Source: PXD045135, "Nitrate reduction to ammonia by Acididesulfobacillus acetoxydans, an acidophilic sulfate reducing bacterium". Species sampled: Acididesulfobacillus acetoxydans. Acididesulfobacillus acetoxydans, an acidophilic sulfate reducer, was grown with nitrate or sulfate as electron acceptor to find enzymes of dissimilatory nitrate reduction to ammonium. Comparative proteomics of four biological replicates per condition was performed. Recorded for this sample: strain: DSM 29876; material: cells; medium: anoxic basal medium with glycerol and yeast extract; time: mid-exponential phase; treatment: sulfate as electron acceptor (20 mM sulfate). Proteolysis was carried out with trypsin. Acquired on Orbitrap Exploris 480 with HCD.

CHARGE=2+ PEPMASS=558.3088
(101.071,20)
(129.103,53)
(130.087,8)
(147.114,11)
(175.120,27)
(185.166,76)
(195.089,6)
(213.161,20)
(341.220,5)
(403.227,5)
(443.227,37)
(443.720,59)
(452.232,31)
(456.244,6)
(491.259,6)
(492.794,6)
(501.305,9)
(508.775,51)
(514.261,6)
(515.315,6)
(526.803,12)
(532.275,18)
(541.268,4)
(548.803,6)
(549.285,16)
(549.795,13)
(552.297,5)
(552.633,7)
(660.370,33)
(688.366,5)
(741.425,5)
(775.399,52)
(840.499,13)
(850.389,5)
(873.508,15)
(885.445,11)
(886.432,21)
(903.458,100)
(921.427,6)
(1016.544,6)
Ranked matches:
1. VIQDKEVER (prob. 99%)
Mods: none | Formula: C47H82N14O17 | Mass error: +4.3 ppm | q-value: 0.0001 | Organism: Acididesulfobacillus acetoxydans | Observed mass: 1114.603 Da | Residues whose order the peaks leave open: E6-E8
Annotation: 903.458 y7, 185.166 a2, 443.720 y7-NH3 2+, 775.399 y6, 508.775 y8 2+, 443.227 y7-H2O 2+, 660.370 y5, 452.232 y7 2+, 175.120 y1, 886.432 y7-NH3, 101.071 immonium Q, 213.161 b2, 532.275 y4, 549.795 precursor-NH3 2+, 885.445 y7-H2O, 1016.544 y8, 514.261 y4-H2O, 456.244 b4, 341.220 b3